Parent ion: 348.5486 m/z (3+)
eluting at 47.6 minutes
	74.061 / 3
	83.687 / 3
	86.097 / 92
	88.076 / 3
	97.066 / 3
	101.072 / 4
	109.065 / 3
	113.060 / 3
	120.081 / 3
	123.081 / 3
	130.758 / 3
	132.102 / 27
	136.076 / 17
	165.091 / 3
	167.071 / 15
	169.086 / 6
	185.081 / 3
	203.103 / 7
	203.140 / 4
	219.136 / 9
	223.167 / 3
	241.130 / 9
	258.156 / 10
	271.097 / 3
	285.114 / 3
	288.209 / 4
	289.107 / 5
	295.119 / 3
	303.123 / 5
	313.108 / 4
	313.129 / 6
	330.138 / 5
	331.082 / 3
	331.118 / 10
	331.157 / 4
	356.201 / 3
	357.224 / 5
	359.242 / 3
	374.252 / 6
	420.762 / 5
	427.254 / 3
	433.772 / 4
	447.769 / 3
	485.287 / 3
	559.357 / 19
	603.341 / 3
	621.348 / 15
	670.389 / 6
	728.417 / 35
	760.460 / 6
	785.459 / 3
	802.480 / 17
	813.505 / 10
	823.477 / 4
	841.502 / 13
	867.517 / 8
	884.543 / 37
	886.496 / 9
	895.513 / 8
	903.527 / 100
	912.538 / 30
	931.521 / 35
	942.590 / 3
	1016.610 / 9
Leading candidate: TRVQSRLAL
Assignment confidence: 99%
Modifications: none
Molecular formula: C44H82N16O13
Monoisotopic mass: 1042.6247 Da
Precursor mass error: -0.7 ppm
Intensity explained: 47%
Source protein: THO complex subunit 5 (THOC5, Q13769)
Species: Homo sapiens
Measured neutral mass: 1042.624 Da
Assignments:
ion	m/z
a1	74.061
L/I immonium	86.097
Q immonium	101.072
y1	132.102
y2	203.140
b2-NH3	241.130
b2	258.156
b6-NH3 2+	356.201
b3	357.224
b8-H2O 2+	447.769
b4	485.287
y5	559.357
y6-NH3	670.389
b6	728.417
a7	813.505
b7	841.502
a8	884.543
b8-NH3	895.513
b8	912.538
y8	942.590

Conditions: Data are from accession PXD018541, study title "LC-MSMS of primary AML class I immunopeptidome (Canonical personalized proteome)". Sample source (organism): Homo sapiens. Conditions of this sample: material: leukemic blasts; clinical group: acute myeloid leukemia; extract: MHC class I peptides. The spectra come from peptides that were not subjected to protease digestion. Source instrument: Q Exactive HF.